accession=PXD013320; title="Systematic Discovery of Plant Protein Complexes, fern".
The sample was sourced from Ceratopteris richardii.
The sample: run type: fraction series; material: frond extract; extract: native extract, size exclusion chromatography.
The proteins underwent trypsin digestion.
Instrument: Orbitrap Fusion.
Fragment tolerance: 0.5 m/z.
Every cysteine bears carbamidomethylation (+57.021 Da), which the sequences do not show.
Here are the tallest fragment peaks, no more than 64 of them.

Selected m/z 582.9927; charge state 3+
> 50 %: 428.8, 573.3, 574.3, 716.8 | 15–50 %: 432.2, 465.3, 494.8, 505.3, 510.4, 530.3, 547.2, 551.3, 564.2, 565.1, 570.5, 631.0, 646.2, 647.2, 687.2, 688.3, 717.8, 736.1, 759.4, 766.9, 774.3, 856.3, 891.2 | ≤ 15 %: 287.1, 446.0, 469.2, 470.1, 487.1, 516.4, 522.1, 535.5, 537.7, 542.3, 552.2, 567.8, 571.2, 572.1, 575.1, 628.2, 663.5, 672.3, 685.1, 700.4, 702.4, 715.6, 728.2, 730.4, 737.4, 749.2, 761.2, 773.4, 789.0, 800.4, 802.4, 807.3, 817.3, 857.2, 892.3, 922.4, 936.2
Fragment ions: 547.2 y5, 646.2 y6, 759.4 y7, 856.3 y8, 428.8 y8^2+, 510.4 y9^2+, 574.3 y10^2+, 631.0 y11^2+, 688.3 y12^2+, 716.8 y13^2+, 773.4 y14^2+, 487.1 b6, 728.2 b8, 891.2 b9, 446.0 b9^2+, 494.8 b10^2+, 551.3 b11^2+, 647.2 y6 M+1, 857.2 y8 M+1, 892.3 b9 M+1
ID: SGGLGDLKYPLVADLTK
Estimated confidence: 0.99
PTMs: none; Molecular formula: C79H131N19O25; Calculated mass: 1745.9564 Da; Precursor error: -0.0 ppm; Backbone bonds with an ion: 10 of 16; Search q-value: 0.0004; Source protein: thioredoxin-dependent peroxiredoxin (KP509_26G053500, A0A8T2RKZ8); Species: Ceratopteris richardii; Precursor neutral mass: 1745.956 Da